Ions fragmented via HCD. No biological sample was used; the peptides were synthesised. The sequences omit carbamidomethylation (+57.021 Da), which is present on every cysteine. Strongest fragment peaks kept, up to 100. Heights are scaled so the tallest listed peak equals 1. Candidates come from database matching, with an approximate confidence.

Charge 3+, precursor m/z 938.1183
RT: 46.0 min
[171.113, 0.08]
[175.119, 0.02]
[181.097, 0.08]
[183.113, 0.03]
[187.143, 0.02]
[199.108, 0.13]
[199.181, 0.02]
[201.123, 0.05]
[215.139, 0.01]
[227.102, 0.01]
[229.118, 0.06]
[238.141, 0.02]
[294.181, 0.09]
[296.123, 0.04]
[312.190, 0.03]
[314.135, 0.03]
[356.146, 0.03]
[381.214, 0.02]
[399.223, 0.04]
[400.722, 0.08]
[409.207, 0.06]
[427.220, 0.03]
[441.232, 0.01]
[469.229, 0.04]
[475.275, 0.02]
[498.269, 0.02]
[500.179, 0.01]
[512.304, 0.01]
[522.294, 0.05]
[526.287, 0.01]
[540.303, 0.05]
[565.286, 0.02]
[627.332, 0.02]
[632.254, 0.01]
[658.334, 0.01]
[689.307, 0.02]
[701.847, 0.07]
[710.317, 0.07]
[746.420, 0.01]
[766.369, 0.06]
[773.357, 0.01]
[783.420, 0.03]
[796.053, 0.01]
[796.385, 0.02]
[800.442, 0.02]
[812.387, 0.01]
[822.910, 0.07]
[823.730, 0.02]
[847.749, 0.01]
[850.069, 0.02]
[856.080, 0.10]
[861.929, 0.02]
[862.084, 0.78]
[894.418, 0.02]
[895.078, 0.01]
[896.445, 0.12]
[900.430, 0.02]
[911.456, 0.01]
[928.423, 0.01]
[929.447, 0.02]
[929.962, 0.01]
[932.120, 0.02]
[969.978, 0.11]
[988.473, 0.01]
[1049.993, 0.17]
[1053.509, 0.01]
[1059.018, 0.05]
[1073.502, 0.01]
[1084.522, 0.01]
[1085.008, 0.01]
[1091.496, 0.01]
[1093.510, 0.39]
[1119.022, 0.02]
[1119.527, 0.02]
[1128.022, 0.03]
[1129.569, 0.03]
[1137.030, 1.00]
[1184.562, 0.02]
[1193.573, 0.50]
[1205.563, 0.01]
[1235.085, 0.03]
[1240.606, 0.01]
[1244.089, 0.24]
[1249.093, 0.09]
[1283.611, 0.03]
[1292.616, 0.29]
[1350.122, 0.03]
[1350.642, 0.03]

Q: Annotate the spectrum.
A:
171.113 → internal-PT-CO
175.119 → y1
181.097 → internal-PT-H2O
187.143 → internal-TL-CO
199.108 → internal-PT
201.123 → a2
215.139 → internal-TL
229.118 → b2
238.141 → y4 2+
294.181 → internal-PTL-H2O
296.123 → internal-DPT-H2O
312.190 → internal-PTL
314.135 → internal-DPT
399.223 → a4
400.722 → y7 2+
409.207 → b4-H2O
427.220 → b4
475.275 → y4
522.294 → b5-H2O
540.303 → b5
627.332 → b6
658.334 → y12 2+
701.847 → y13 2+
766.369 → y14 2+
783.420 → y7-NH3
800.442 → y7
822.910 → y15 2+
862.084 → y23 3+
896.445 → y16 2+
932.120 → precursor-H2O 3+
969.978 → y17 2+
1049.993 → y18 2+
1085.008 → y19-NH3 2+
1093.510 → y19 2+
1128.022 → y20-H2O 2+
1137.030 → y20 2+
1184.562 → y21-H2O 2+
1193.573 → y21 2+
1235.085 → y22-H2O 2+
1244.089 → y22 2+
1283.611 → y23-H2O 2+
1292.616 → y23 2+
1350.122 → y24 2+

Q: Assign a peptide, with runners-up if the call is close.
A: {"LDPTLSSCFFIESCGAQVPVEGSRR": 0.99}